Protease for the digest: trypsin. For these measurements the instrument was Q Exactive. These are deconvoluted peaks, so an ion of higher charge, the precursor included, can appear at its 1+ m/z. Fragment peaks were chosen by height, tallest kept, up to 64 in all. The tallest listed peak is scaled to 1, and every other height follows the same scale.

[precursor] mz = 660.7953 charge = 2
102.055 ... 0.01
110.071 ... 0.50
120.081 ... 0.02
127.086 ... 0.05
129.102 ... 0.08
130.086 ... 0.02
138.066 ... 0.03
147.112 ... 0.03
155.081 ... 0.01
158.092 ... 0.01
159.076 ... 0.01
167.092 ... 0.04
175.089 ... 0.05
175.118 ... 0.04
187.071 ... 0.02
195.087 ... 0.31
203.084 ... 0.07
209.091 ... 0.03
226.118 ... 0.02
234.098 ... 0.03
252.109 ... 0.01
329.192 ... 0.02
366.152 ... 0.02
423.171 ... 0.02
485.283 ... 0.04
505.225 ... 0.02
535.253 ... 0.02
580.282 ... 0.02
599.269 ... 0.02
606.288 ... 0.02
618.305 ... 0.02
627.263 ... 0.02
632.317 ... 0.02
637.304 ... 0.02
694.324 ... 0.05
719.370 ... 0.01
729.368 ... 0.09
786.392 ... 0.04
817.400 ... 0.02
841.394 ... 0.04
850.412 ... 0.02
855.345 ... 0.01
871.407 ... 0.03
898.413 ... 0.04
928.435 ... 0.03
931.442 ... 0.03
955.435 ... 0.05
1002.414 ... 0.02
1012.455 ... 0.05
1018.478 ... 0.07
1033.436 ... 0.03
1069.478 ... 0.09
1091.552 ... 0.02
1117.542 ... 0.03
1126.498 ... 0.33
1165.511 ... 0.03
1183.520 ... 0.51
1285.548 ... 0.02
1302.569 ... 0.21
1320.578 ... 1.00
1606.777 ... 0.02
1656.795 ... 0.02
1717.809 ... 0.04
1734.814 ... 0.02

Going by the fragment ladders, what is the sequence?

The precursor at m/z 660.7953 with charge 2+ has a neutral mass of 1319.576 Da.

y series, C-terminal end first, starting from the mass of water plus a proton (19.018):
y1 175.118: +156.100 = R
y 580.282: +405.164 = a gap of unknown composition
y 637.304: +57.022 = G
y 694.324: +57.020 = G
y 841.394: +147.070 = F
y 898.413: +57.019 = G
y 955.435: +57.022 = G
y 1012.455: +57.020 = G
y 1069.478: +57.023 = G
y 1126.498: +57.020 = G
y 1183.520: +57.022 = G
Going from the last y ion to the whole peptide (MH+): 137.06 = H

b series from the N-terminal end, starting value H+ (1.007):
b2 195.087: +194.080 = tentatively G + H, order unknown
b3 252.109: +57.022 = G
b 366.152: +114.043 = perhaps N, or G + G
b 423.171: +57.019 = G
b 627.263: +204.092 = tentatively F + G, order unknown
b 855.345: +228.082 = tentatively M + P, or N + N, order unknown
b 1002.414: +147.069 = F
End of the b ladder to MH+ - H2O: 300.16 = a gap of unknown composition

Across the two ladders, b 855.345 to the complement of y 580.282: 114.04 = perhaps N, or G + G
Across the two ladders, b 1002.414 to the complement of y 175.118: 144.06 = tentatively G + S, order unknown

Combined: HGGGGGGFGG[114.04]F[144.06]R. These steps give only the mass of each gap.

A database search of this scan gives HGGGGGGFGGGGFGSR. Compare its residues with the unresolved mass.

GG weighs 114.043, for the gap of 114.04.
GS weighs 144.053, for the gap of 144.06.
The whole peptide comes to 1319.576 Da, against 1319.576 measured.

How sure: secure
Annotation:
- Imm-H, 110.071
- Imm-F, 120.081
- y1-NH3, 158.092
- a2, 167.092
- y1, 175.118
- b2, 195.087
- b3-H2O, 234.098
- b3, 252.109
- b5, 366.152
- b6, 423.171
- y6, 580.282
- a8, 599.269
- b8, 627.263
- y7, 637.304
- y8, 694.324
- y9, 841.394
- b12, 855.345
- y10, 898.413
- y11, 955.435
- b13, 1002.414
- y12, 1012.455
- y13, 1069.478
- y14, 1126.498
- y15-H2O, 1165.511
- y15, 1183.520
- p, 1320.578